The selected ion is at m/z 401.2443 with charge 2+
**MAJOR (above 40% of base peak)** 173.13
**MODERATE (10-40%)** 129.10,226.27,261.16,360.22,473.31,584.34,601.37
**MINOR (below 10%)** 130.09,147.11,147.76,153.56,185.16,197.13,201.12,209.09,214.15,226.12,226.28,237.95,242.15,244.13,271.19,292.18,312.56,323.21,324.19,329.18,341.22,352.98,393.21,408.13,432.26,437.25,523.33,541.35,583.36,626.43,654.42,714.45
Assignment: SLQLVNK
Probability: 99%
Other candidates: -
Modified residues: none
Molecular formula: C35H64N10O11
Precursor error: -1.9 ppm
Protein: Small ribosomal subunit protein uS4c (rps4, P48270)
Organism: Chlamydomonas reinhardtii
Ions assigned: 129.10 -> y1-H2O | 130.09 -> y1-NH3 | 147.11 -> y1 | 173.13 -> a2 | 201.12 -> b2 | 214.15 -> internal LQ-CO | 242.15 -> internal LQ | 244.13 -> y2-NH3 | 261.16 -> y2 | 329.18 -> b3 | 341.22 -> internal QLV | 360.22 -> y3 | 473.31 -> y4 | 584.34 -> y5-NH3 | 601.37 -> y5 | 714.45 -> y6

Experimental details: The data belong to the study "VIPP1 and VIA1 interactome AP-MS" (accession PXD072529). The study covers Synechocystis sp. PCC 6803 and Chlamydomonas reinhardtii. Sample conditions: extract: co-immunoprecipitation eluate, in-gel trypsin digest. The sample was digested using trypsin. Precursors were fragmented using HCD.